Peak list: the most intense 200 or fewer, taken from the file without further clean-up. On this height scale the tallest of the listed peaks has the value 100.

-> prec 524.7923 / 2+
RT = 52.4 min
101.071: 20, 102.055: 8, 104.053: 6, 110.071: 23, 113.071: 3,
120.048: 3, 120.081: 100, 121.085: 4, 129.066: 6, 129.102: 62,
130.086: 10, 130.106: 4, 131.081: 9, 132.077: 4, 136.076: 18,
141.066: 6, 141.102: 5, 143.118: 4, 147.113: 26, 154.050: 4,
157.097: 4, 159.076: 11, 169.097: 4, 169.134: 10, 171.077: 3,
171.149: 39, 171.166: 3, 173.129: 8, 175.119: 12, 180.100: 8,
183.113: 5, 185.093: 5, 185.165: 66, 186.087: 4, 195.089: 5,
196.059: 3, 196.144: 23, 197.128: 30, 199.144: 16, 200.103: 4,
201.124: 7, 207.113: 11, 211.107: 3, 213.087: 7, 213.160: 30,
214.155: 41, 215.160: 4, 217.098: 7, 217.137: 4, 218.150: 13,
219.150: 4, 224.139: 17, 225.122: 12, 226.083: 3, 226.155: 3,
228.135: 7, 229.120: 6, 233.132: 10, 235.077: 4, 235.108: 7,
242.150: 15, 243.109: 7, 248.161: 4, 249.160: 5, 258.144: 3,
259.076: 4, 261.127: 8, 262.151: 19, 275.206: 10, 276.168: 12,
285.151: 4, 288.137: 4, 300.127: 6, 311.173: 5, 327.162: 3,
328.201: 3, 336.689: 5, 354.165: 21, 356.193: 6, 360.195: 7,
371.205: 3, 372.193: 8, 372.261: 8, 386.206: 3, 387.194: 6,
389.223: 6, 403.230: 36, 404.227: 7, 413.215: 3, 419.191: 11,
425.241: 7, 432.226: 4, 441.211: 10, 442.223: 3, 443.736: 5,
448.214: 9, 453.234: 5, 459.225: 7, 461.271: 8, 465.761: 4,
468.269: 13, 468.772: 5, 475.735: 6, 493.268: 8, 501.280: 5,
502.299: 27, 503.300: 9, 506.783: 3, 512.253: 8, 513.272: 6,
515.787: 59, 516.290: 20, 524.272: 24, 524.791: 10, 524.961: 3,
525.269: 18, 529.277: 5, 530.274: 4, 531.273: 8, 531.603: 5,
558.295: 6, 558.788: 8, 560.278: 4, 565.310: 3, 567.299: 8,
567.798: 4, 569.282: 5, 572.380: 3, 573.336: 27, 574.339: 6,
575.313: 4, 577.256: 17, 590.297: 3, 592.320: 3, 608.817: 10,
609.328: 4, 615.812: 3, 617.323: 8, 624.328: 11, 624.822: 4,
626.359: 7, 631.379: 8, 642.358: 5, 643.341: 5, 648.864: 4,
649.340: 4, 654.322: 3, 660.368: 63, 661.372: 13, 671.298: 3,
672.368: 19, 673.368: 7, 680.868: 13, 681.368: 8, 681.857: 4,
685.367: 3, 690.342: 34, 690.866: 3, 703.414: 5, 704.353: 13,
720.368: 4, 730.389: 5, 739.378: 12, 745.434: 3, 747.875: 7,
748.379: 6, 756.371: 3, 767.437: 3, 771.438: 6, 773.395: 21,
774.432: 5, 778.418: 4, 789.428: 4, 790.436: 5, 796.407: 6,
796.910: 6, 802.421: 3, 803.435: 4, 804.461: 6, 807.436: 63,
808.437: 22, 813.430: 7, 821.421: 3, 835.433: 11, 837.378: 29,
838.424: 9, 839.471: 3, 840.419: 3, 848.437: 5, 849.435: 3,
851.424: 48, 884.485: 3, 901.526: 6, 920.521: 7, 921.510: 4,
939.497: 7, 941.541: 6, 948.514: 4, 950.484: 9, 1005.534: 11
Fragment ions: 101.071 a1 | 120.081 immonium F | 121.085 immonium F M+1 | 129.102 y1-H2O | 130.086 y1-NH3 | 130.106 y1-H2O M+1 | 147.113 y1 | 201.124 y2-NH3 | 214.155 a2 | 215.160 a2 M+1 | 218.150 y2 | 224.139 b2-H2O | 225.122 b2-NH3 | 228.135 internal AVG | 242.150 b2 | 258.144 internal SAV | 356.193 internal AVGQ | 371.205 b3-H2O | 372.193 b3-NH3 | 386.206 y4-NH3 | 403.230 y4 | 459.225 b4-NH3 | 502.299 y5 | 503.300 y5 M+1 | 515.787 precursor-H2O++ | 516.290 precursor-H2O++ M+1 | 524.791 precursor++ | 529.277 b5-H2O | 573.336 y6 | 574.339 y6 M+1 | 642.358 y7-H2O | 643.341 y7-NH3 | 660.368 y7 | 661.372 y7 M+1 | 685.367 b7-H2O | 789.428 y8-H2O | 807.436 y8 | 808.437 y8 M+1 | 813.430 b8-H2O | 920.521 y9
Sequence: QLFSAVGQAK
Assignment confidence: 99%
Elemental formula: C47H77N13O14; Intensity explained: 37%; Cleavages seen: 8 of 9; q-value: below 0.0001; Observed mass: 1047.570 Da
Looks chimeric with: IVINQGLGM(ox)AVADKK/3 at m/z 524.96, with 213.160 b2 | 275.206 y2 | 461.271 y4 | 631.379 y6 | 778.418 y7 | 835.433 y8 | 948.514 y9 | 1005.534 y10

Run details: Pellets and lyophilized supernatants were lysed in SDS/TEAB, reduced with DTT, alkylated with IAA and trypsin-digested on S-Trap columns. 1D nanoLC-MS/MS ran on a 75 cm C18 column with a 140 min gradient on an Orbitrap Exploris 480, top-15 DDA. The proteins had been digested by trypsin. Spectra were acquired by HCD fragmentation; the instrument was Orbitrap Exploris 480.